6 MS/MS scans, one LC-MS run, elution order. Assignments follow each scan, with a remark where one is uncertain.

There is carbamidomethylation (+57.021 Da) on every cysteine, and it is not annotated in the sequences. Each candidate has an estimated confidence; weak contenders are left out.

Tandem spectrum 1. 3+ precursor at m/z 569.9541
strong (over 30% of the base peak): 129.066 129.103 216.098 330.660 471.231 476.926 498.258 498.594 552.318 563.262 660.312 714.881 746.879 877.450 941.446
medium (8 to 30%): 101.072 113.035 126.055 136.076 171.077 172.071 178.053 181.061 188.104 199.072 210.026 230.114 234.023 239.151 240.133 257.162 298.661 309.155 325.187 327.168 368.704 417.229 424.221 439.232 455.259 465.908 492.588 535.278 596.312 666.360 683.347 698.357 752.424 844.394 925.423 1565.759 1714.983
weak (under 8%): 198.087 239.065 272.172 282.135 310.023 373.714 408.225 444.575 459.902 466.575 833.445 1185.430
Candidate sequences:
- TNPPTQKPPSPPM[+15.9949]SGR | 0.90
Mods: oxidation on M13 | Bond coverage: 7 of 15
Explained peaks: b2 = 216.098; y14+++ isotope = 498.594; y9-CH4SO = 877.450; y6++ = 330.660; y14+++ = 498.258; y9 = 941.446; PPTQK internal = 552.318; y14-CH4SO++ = 714.881; y14++ = 746.879; y5 = 563.262; y9++ = 471.231; y6 = 660.312; y13+++ = 465.908; y8 = 844.394; y6-CH4SO = 596.312; PTQ internal = 327.168; y13-CH4SO++ = 666.360; y6-CH4SO++ = 298.661; PTQK internal = 455.259; NPP internal = 309.155; y13++ = 698.357; a2 = 188.104; b2-NH3 = 199.072; b8-NH3++ = 424.221; y7-CH4SO = 683.347; imm Q = 101.072; y9-CH4SO++ = 439.232; y10++ = 535.278; b2-H2O = 198.087; y5++ = 282.135

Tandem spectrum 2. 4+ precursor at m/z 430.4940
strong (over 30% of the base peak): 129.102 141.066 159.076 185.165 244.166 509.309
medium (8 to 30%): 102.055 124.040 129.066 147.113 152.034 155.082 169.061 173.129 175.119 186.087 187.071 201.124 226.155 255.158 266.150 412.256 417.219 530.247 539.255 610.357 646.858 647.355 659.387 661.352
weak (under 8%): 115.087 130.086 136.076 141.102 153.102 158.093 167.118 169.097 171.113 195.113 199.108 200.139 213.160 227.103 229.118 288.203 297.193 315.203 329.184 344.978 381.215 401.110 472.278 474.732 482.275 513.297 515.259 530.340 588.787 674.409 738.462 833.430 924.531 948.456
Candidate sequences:
- GQAN[+0.9840]ATRIPAKTPPAPK | 0.90
- GQ[+0.9840]ANATRIPAKTPPAPK | 0.05
Mods: deamidation on N4 | Bond coverage: 8 of 16
Explained peaks (first sequence): y1-H2O = 129.102; y5 = 509.309; y2 = 244.166; y4 = 412.256; b2-NH3 = 169.061; y5++ = 255.158; b2 = 186.087; PPA internal = 266.150; y1 = 147.113; y6 = 610.357; y2-H2O = 226.155; y1-NH3 = 130.086; y3-H2O = 297.193; y13++ = 674.409; y3 = 315.203; a2 = 158.093

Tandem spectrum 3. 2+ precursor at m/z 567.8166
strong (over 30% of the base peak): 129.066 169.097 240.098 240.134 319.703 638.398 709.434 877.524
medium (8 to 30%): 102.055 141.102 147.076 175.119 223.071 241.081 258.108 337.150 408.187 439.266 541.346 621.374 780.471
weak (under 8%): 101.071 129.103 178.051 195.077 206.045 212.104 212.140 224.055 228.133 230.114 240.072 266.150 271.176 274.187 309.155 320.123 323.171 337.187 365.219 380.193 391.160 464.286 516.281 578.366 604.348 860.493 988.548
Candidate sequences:
- Q[+0.9840]QPAAPPAVVR | 0.80
- QQ[+0.9840]PAAPPAVVR | 0.20
Explained peaks (first sequence): y9 = 877.524; y6 = 638.398; PA internal = 169.097; PAA internal = 240.134; y7 = 709.434; y6++ = 319.703; b2-H2O = 240.098; PA-CO internal = 141.102; y8 = 780.471; b2 = 258.108; a1 = 102.055; y5 = 541.346; y9++ = 439.266; b2-NH3 = 241.081; b3-H2O = 337.150; y1 = 175.119; b4-H2O = 408.187; y6-NH3 = 621.374; PPAV internal = 365.219; a2 = 230.114; PPAVV internal = 464.286; y5++ = 271.176; APP internal = 266.150; y9-NH3 = 860.493; PAAP internal = 337.187; y2 = 274.187; imm Q = 101.071; y10-NH3 = 988.548

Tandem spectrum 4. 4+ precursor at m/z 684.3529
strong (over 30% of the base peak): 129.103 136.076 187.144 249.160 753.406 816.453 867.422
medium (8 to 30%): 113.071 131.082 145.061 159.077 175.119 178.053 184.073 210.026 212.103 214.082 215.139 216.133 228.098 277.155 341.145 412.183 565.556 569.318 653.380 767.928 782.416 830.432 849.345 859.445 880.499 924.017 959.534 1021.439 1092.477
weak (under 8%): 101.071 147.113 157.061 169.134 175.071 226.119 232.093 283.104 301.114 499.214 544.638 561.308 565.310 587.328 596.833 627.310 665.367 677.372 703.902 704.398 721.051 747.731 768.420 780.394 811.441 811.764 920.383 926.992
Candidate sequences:
- ASSGSSPN[+0.9840]QASKPGATLASQPRPPVQGR | 0.65
- ASSGSSPNQ[+0.9840]ASKPGATLASQPRPPVQGR | 0.30
Explained peaks (first sequence): y16++ = 816.453; y22+++ = 753.406; a2 = 131.082; b2 = 159.077; y18++ = 924.017; SSG-H2O internal = 214.082; y25+++ = 830.432; PN[+0.9840]Q internal = 341.145; y6 = 653.380; y19++ = 959.534; y17++ = 880.499; y26+++ = 859.445; y23+++ = 782.416; b3-H2O = 228.098; y15++ = 767.928; y1 = 175.119; PN[+0.9840]QA internal = 412.183; imm Q = 101.071; PGA internal = 226.119; y16+++ = 544.638; y13++ isotope = 704.398; y13++ = 703.902; y21+++ = 721.051; PN[+0.9840]QASK internal = 627.310; SSG internal = 232.093; PN[+0.9840]QAS internal = 499.214; y11++ = 596.833; y10++ = 561.308

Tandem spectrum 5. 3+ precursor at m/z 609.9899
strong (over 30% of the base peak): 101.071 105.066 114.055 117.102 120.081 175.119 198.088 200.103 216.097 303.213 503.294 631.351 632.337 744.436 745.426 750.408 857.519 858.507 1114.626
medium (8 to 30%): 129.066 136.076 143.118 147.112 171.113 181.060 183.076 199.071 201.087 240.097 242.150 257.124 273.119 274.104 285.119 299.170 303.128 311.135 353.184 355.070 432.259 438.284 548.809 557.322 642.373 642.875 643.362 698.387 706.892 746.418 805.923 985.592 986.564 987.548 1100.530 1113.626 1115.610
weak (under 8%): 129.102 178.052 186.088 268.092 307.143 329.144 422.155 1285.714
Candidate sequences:
- [+43.0058]-ASQSQGIQQLLQAEKR | 0.90
Mods: carbamylation on the N-terminus | Bond coverage: 9 of 15
Explained peaks: y1 = 175.119; y2 = 303.213; y6 = 744.436; imm Q = 101.071; y7 = 857.519; y4 = 503.294; y5 = 631.351; QAE-H2O internal = 311.135; y11++ isotope = 642.875; y11++ = 642.373; y9-NH3++ = 548.809; y9 = 1113.626; y3 = 432.259; SQS-H2O internal = 285.119; SQG internal = 273.119; QGI internal = 299.170; y9++ = 557.322; SQS internal = 303.128; QAE internal = 329.144

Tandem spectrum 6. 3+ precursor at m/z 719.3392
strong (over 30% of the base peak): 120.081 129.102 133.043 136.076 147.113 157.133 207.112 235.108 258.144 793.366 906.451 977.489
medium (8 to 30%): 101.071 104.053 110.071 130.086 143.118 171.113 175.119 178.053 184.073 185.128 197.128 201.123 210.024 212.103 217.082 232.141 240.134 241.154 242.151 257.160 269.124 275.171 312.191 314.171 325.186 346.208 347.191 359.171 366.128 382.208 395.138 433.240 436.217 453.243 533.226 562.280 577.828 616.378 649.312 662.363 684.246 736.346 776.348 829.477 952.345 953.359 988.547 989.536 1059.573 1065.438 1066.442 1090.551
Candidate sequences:
- SFCSMAGPN[+0.9840]LIAIGSSESAQK | 0.95
Mods: deamidation on N9 | Bond coverage: 13 of 20
Explained peaks: y8 = 793.366; imm F = 120.081; a2 = 207.112; y10 = 977.489; imm C(cam) = 133.043; b2 = 235.108; y2-NH3 = 258.144; y1 = 147.113; y9 = 906.451; y1-H2O = 129.102; IA-CO internal = 157.133; y4 = 433.240; y7 = 736.346; imm Q = 101.071; IA internal = 185.128; y2 = 275.171; y1-NH3 = 130.086; y6 = 649.312; y3 = 346.208; y2-H2O = 257.160; IG internal = 171.113; y8-NH3 = 776.348; SE internal = 217.082; y5 = 562.280; IG-CO internal = 143.118; imm M = 104.053; b3 = 395.138; AIG internal = 242.151; b6 = 684.246

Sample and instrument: Organism of origin: Homo sapiens. Experimental condition: run type: fraction series; material: post-mortem brain tissue; clinical group: dementia; fraction: ERLIC fraction 05. Digest: trypsin. Fragmentation mode: HCD.